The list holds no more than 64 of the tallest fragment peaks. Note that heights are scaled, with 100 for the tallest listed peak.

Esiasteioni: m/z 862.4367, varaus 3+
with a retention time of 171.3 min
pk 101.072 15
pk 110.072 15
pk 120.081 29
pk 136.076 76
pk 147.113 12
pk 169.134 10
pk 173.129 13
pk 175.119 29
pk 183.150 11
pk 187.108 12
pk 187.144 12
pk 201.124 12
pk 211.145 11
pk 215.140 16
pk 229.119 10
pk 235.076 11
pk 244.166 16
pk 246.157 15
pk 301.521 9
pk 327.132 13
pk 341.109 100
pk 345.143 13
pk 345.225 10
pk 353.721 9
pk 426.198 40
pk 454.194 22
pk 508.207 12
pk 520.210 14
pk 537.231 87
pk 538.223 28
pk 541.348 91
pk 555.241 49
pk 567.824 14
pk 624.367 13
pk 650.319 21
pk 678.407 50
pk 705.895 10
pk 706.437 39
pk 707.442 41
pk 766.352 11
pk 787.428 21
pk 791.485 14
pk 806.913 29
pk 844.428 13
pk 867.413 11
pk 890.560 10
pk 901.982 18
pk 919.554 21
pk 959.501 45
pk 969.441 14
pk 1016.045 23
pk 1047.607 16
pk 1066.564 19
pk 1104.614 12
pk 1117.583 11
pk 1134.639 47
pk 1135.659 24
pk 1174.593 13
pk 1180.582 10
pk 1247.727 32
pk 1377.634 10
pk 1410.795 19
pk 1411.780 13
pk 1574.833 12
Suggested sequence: (-17.03)-QDNLTIDTQYYLSQQIHPVVAR (prob. 99%)
Modified residues: cyclisation to pyroglutamate on the N-terminus
Chemical formula: C115H177N31O37
Precursor error: -1.5 ppm
Share of listed intensity explained: 70%
Cleavages seen: 17 of 21
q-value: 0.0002
Neutral mass: 2584.288 Da
Residues whose order the peaks leave open: Q1-N3, T8-Q9, P18-V19
Matched peaks: imm. Q = 101.07 | imm. H = 110.07 | imm. Y = 136.08 | int. LS-28 = 173.13 | y_1 = 175.12 | int. LT-28 = 187.14 | int. LS = 201.12 | int. LT = 215.14 | int. ID = 229.12 | y_2 = 246.16 | int. YY = 327.13 | b_3 = 341.11 | int. DTQ = 345.14 | y_3 = 345.23 | a_4 = 426.20 | b_4 = 454.19 | int. DTQY = 508.21 | b_5-18 = 537.23 | y_5 = 541.35 | b_5 = 555.24 | y_10(2+) = 567.82 | y_11(2+) = 624.37 | b_6-18 = 650.32 | y_6 = 678.41 | y_12(2+) = 705.90 | y_13(2+) = 787.43 | y_7 = 791.49 | y_15(2+) = 901.98 | y_8 = 919.55 | y_16(2+) = 959.50 | y_17(2+) = 1016.05 | y_9 = 1047.61 | y_18(2+) = 1066.56 | y_10 = 1134.64 | y_11 = 1247.73 | y_12 = 1410.80

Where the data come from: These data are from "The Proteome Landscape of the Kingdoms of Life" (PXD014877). Experimental condition: organism: Gallus gallus; fraction: high-pH fraction 7. The digestion used trypsin. Which instrument and fragmentation? Q Exactive and HCD.